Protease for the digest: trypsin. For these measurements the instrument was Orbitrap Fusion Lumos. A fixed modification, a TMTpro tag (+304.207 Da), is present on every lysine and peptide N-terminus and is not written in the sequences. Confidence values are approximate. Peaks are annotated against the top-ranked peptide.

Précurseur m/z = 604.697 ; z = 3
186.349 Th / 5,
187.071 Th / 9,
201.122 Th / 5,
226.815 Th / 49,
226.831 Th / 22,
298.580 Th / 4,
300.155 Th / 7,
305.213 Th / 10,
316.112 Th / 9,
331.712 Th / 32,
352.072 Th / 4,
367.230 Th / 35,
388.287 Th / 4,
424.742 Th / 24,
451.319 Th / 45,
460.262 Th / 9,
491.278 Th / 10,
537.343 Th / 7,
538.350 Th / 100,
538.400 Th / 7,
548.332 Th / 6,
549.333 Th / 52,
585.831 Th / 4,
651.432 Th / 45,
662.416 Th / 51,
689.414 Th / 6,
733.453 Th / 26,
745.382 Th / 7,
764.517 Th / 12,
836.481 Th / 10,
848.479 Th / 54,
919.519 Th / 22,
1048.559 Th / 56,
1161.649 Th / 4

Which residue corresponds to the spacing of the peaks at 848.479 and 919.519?
The two peaks differ by 71.040; this matches alanine (A), residue mass 71.037.

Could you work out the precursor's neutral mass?
1811.069 Da, which is the difference m/z − 1.00728 multiplied by 3.

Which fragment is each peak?
451.319 is y1 +K | 538.350 is y2 +S | 651.432 is y3 +L | 764.517 is y4 +L | 549.333 is b2 +PF | 662.416 is b3 +L | 733.453 is b4 +A | 848.479 is b5 +D | 919.519 is b6 +A | 1048.559 is b7 +E | 1161.649 is b8 +L | 187.071 is internal-AD | 201.122 is internal-LS | 300.155 is internal-LAD | 316.112 is internal-DAE | 305.213 is cleaved tag

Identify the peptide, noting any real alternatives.
#1 PFLADAELLSK - 99%

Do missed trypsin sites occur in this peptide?
It has none.

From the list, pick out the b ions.
b2, b3, b4, b5, b6, b7 and b8.